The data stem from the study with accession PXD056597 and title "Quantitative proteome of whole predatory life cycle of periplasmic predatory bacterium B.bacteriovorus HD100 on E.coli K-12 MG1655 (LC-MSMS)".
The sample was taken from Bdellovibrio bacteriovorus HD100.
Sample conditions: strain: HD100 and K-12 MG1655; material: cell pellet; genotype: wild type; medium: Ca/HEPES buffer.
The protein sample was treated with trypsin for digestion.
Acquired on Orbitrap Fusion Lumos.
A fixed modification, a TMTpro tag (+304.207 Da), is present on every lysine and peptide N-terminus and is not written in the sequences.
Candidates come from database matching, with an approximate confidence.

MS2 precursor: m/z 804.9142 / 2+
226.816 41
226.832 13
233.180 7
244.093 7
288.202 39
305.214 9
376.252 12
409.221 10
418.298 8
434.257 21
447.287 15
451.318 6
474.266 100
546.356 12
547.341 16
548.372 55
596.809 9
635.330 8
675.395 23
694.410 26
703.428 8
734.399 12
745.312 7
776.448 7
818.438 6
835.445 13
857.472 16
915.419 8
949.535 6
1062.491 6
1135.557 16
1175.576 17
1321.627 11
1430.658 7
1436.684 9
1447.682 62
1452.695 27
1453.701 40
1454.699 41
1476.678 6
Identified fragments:
y2 +IR	288.202
y4 +GE	474.266
y7 +YYD	915.419
y8 +F	1062.491
y9 +I	1175.576
b1 +E	434.257
b2 +I	547.341
b3 +F	694.410
b4 +Y	857.472
b6 +YD	1135.557
b8 +GE	1321.627
tag ion	305.214
Peptide matches:
1. EIFYYDGEIR (confidence 99%)
Modifications: only the fixed ones
Formula: C69[13C]7H110N14[15N]2O22
Calculated mass: 1607.8156 Da
Mass error: -1.1 ppm
Share of listed intensity explained: 37%
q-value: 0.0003
Species: Bdellovibrio bacteriovorus